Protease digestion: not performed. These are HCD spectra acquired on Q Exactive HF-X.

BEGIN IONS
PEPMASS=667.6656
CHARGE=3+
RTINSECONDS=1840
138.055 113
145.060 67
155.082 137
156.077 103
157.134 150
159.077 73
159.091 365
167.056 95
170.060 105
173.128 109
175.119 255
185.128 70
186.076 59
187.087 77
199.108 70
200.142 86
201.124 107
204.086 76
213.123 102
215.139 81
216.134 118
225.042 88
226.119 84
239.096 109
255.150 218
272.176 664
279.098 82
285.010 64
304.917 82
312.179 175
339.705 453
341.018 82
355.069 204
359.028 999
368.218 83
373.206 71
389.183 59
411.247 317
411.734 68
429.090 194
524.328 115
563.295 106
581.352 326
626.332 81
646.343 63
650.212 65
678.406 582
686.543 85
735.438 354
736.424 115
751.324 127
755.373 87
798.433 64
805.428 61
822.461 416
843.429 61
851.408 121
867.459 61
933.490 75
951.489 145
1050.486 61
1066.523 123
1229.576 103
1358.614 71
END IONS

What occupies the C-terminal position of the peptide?
Arginine, R.

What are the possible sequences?
WISKQEYDESGPGIVHR [99%]

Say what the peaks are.
y1 +R 175.12, y2 +H 312.18, y3 +V 411.25, y4 +I 524.33, y5 +G 581.35, y6 +P 678.41, y6++ 339.71, y7 +G 735.44, y7++ 368.22, y8 +S 822.46, y8++ 411.73, y9 +E 951.49, y10 +D 1066.52, y11 +Y 1229.58, y12 +E 1358.61, y15++ +SKQ 851.41, b8 1050.49, y8-NH3 805.43, y9-H2O 933.49, b5-NH3 626.33, b6-NH3 755.37, a2 272.18, internal SG 145.06, internal GP 155.08, internal IS-CO 173.13, internal IS 201.12, internal SK 216.13, internal YD 279.10, W immonium 159.09

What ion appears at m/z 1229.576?
The ion y11 accounts for m/z 1229.576: the last 11 residues (YDESGPGIVHR), charge 1+.

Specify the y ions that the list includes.
y1, y2, y3, y4, y5, y6, y7, y8, y9, y10, y11, y12 and y15.